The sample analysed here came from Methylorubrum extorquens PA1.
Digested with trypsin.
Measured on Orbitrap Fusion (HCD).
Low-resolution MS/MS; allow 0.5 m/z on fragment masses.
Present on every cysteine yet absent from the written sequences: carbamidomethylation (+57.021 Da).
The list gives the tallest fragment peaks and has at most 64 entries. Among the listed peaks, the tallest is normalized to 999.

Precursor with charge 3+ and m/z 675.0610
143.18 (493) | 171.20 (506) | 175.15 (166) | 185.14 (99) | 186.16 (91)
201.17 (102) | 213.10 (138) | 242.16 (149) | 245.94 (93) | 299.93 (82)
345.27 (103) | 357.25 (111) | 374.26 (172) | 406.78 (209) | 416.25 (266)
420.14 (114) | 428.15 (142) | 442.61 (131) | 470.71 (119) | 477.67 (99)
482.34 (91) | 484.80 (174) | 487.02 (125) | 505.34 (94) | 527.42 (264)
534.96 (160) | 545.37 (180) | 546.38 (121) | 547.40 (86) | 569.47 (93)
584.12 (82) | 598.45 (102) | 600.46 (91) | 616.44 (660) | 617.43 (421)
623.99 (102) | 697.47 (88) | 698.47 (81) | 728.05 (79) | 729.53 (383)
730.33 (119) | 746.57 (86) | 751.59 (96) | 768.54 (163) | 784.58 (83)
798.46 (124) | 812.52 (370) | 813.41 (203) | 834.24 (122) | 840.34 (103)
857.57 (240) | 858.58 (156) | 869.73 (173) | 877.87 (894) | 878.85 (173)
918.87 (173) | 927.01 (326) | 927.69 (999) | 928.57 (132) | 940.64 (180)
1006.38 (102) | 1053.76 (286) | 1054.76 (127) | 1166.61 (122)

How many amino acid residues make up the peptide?
A total of 19 residues.

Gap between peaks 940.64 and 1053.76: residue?
A residue mass of 113.08, that of leucine or isoleucine (L/I), matches the observed gap of 113.12.

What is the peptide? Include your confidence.
AVVSANRLELLQIAEAVAR (confidence 99%)

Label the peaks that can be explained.
175.15 y1+, 345.27 y3+, 416.25 y4+, 545.37 y5+, 616.44 y6+, 729.53 y7+, 857.57 y8+, 798.46 y14++, 834.24 y15++, 877.87 y16++, 927.01 y17++, 171.20 b2+, 357.25 b4+, 940.64 b9+, 1053.76 b10+, 584.12 b11++, 840.34 b16++, 143.18 a2+, 527.42 b10++ or y5-H2O+, 858.58 y8+ M+1, 1054.76 b10+ M+1

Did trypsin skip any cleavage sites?
1, C-terminal to R7.

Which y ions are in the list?
y1, y3, y4, y5, y6, y7, y8, y14, y15, y16 and y17.